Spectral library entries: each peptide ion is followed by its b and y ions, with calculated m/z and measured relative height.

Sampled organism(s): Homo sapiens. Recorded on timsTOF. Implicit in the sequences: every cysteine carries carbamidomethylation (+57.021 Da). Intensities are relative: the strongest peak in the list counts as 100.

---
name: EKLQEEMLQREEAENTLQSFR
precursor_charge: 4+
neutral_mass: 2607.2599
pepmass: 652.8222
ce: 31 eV
ms2:
- [537.278, 100, "y4+"]
- [650.362, 27, "y5+"]
- [409.219, 22, "y3+"]
- [872.415, 21, "b14++"]
- [865.453, 17, "y7+"]
- [751.410, 17, "y6+"]
- [929.436, 16, "b15++"]
- [807.893, 14, "b13++"]
- [707.853, 13, "b11++"]
- [757.373, 13, "b6+"]
- [888.413, 12, "b7+"]
- [979.960, 12, "b16++"]
- [860.934, 12, "y14++"]
- [379.190, 11, "b6++"]
- [1036.502, 11, "b17++"]
- [499.287, 10, "b4+"]
- [533.270, 10, "y9++"]
- [322.187, 10, "y2+"]
- [740.363, 9, "y12++"]
- [376.208, 9, "y6++"]
- [258.145, 9, "b2+"]
- [325.685, 9, "y5++"]
- [772.375, 7, "b12++"]
- [1065.532, 7, "y9+"]
- [1129.556, 6, "b9+"]
- [501.252, 5, "b8++"]
- [1001.497, 5, "b8+"]
- [926.455, 4, "y15++"]
- [1055.497, 4, "y17++"]
- [628.330, 4, "b5+"]
- [643.332, 3, "b10++"]

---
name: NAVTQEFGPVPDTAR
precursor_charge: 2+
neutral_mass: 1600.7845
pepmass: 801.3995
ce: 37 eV
ms2:
- [559.283, 100, "y5+"]
- [812.426, 99, "y8+"]
- [959.495, 70, "y9+"]
- [755.405, 46, "y7+"]
- [1317.643, 45, "y12+"]
- [386.203, 40, "b4+"]
- [1088.537, 37, "y10+"]
- [643.305, 33, "b6+"]
- [790.373, 32, "b7+"]
- [347.204, 29, "y3+"]
- [1043.516, 26, "b10+"]
- [847.394, 21, "b8+"]
- [285.156, 20, "b3+"]
- [246.156, 13, "y2+"]
- [1216.596, 12, "y11+"]
- [1416.712, 9, "y13+"]
- [1427.680, 9, "b14+"]
- [944.447, 8, "b9+"]
- [462.231, 8, "y4+"]
- [514.262, 7, "b5+"]
- [1255.595, 7, "b12+"]
- [658.352, 6, "y6+"]
- [1140.568, 6, "b11+"]
- [1356.643, 3, "b13+"]

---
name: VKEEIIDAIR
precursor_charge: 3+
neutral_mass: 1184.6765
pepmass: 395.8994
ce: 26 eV
ms2:
- [474.267, 100, "y4+"]
- [486.256, 56, "b4+"]
- [300.174, 50, "b5++"]
- [587.351, 47, "y5+"]
- [357.213, 36, "b3+"]
- [359.240, 30, "y3+"]
- [228.171, 28, "b2+"]
- [700.435, 27, "y6+"]
- [827.451, 19, "b7+"]
- [829.478, 18, "y7+"]
- [958.520, 18, "y8+"]
- [599.340, 14, "b5+"]